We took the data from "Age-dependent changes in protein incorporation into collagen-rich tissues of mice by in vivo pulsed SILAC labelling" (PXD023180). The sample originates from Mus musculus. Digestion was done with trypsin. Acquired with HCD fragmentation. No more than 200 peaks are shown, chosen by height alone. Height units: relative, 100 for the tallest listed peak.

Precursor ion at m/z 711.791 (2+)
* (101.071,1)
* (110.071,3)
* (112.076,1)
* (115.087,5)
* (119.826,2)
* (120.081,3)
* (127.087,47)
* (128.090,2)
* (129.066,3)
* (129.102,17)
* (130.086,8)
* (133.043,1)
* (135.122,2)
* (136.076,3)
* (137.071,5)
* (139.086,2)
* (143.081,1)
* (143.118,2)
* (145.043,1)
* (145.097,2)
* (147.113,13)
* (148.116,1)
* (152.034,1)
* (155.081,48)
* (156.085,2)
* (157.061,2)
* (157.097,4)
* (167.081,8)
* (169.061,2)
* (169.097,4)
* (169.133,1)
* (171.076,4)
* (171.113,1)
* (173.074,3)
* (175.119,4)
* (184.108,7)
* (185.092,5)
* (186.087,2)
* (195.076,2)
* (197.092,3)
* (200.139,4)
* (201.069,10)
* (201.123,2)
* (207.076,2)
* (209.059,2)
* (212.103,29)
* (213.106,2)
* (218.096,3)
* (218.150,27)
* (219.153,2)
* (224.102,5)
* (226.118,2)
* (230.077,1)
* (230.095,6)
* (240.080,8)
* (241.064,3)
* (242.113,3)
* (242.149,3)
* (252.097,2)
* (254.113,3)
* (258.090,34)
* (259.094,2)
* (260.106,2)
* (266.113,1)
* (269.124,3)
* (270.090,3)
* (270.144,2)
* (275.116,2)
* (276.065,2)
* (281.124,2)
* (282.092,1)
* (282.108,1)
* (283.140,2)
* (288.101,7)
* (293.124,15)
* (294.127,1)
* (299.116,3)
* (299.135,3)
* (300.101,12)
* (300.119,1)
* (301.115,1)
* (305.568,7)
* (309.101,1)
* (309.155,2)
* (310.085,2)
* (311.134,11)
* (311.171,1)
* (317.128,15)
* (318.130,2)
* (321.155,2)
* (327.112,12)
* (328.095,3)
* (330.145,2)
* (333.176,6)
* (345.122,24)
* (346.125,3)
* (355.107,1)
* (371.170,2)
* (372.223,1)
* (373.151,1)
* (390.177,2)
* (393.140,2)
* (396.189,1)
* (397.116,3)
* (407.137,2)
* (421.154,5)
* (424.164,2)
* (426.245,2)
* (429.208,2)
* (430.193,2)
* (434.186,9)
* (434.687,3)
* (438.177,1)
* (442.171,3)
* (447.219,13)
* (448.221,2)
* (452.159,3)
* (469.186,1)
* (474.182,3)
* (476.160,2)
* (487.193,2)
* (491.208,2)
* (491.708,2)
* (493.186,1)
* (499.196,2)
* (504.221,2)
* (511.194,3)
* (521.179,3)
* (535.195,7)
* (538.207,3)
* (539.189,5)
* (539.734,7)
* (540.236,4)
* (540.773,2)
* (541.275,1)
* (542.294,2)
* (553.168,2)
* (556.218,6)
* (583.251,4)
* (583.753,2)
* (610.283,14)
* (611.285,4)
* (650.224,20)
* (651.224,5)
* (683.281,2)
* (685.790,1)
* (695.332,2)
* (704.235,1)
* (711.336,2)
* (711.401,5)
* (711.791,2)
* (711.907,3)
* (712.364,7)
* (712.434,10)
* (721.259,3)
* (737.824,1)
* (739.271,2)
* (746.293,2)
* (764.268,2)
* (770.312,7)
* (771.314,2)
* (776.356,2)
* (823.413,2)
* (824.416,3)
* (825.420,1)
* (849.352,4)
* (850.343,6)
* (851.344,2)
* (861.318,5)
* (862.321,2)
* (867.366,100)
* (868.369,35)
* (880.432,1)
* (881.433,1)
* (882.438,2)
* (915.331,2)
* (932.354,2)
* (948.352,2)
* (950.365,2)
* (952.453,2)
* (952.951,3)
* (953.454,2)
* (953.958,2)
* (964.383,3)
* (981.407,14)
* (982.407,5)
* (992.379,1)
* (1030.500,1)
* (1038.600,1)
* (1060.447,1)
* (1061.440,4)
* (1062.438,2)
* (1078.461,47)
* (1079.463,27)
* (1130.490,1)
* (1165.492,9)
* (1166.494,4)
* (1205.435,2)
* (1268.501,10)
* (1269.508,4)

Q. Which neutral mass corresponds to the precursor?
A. A neutral mass of 1421.567 Da follows from (m/z − 1.00728) × 2.

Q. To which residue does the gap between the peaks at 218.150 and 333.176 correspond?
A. The residue matching the gap of 115.026 is aspartate (D), residue mass 115.027.

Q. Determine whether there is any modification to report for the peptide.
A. Yes. Modification entry: carbamidomethylation on C2 and carbamidomethylation on C7.

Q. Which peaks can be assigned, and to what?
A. 147.113 y1 +K | 218.150 y2 +A | 333.176 y3 +D | 447.219 y4 +N | 610.283 y5 +Y | 770.312 y6 +C(+57.02) | 867.366 y7 +P | 434.186 y7^2+ | 981.407 y8 +N | 491.208 y8^2+ | 1078.461 y9 +P | 539.734 y9^2+ | 1165.492 y10 +S | 583.251 y10^2+ | 258.090 b2 +PC(+57.02) | 345.122 b3 +S | 442.171 b4 +P | 556.218 b5 +N | 1205.435 b10 | 129.102 y1-H2O | 130.086 y1-NH3 | 200.139 y2-H2O | 201.123 y2-NH3 | 429.208 y4-H2O | 430.193 y4-NH3 | 849.352 y7-H2O | 850.343 y7-NH3 | 964.383 y8-NH3 | 1060.447 y9-H2O | 1061.440 y9-NH3 | 240.080 b2-H2O | 327.112 b3-H2O | 424.164 b4-H2O | 538.207 b5-H2O | 539.189 b5-NH3 | 230.095 a2 | 317.128 a3 | 711.791 precursor^2+ | 157.097 internal-SP-CO | 167.081 internal-SP-H2O | 184.108 internal-PN-CO | 185.092 internal-SP | 212.103 internal-PN | 230.077 internal-ND | 281.124 internal-SPN-H2O | 299.135 internal-SPN | 301.115 internal-NDA | 309.155 internal-PNP | 393.140 internal-YND | 396.189 internal-SPNP | 421.154 internal-PC(+57.02)Y | 469.186 internal-PNPC(+57.02) | 535.195 internal-NPC(+57.02)Y | 553.168 internal-C(+57.02)YND | 650.224 internal-PC(+57.02)YND | 721.259 internal-PC(+57.02)YNDA | 746.293 internal-PNPC(+57.02)YN | 133.043 imm C(cam) | 136.076 imm Y | 148.116 y1 iso1 | 213.106 internal-PN iso1 | 219.153 y2 iso1 | 259.094 b2 iso1 | 318.130 a3 iso1 | 346.125 b3 iso1 | 434.687 y7^2+ iso1 | 448.221 y4 iso1 | 491.708 y8^2+ iso1 | 540.236 y9^2+ iso1 | 583.753 y10^2+ iso1 | 611.285 y5 iso1 | 651.224 internal-PC(+57.02)YND iso1 | 771.314 y6 iso1 | 851.344 y7-NH3 iso1 | 868.369 y7 iso1 | 982.407 y8 iso1 | 1062.438 y9-NH3 iso1 | 1079.463 y9 iso1 | 1166.494 y10 iso1

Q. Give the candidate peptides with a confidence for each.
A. PC(+57.02)SPNPC(+57.02)YNDAK
How sure: confident
Could also be: nothing close